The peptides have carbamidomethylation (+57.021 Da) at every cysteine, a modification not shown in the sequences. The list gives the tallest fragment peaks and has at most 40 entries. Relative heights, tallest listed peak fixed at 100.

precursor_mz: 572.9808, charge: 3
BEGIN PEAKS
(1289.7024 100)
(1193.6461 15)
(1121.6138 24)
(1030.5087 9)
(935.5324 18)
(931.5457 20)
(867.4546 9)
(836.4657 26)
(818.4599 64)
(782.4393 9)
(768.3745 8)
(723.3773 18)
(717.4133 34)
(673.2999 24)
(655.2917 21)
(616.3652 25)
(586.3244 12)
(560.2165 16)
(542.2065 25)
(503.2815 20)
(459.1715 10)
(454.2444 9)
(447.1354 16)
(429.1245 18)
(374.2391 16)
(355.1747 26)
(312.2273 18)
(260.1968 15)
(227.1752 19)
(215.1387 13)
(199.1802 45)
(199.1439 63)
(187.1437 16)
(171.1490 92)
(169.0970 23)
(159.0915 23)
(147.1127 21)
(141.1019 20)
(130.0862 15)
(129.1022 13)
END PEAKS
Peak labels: y1 at 147.1127 | y2 at 260.1968 | y3 at 374.2391 | y4 at 503.2815 | y5 at 616.3652 | y6 at 717.4133 | y7 at 818.4599 | y8 at 931.5457 | b2 at 227.1752 | b6 at 673.2999 | y1-H2O at 129.1022 | y1-NH3 at 130.0862 | b6-H2O at 655.2917 | b7-H2O at 768.3745 | a2 at 199.1802 | DDDT internal at 447.1354 | LDDD internal at 459.1715
First choice: ILDDDTIITTLENLK (confidence 99%)
Formula: C75H129N17O28
Bond coverage: 10 of 14
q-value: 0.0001
Organism: Danio rerio
Observed mass: 1715.921 Da

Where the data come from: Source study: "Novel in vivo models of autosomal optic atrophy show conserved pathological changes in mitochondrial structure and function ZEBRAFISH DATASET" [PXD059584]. Source species: Danio rerio. Recorded for this sample: material: larval heads. Protease used: trypsin. Acquired on Q Exactive. Charge deconvolution was applied to those fragments whose charge was readable.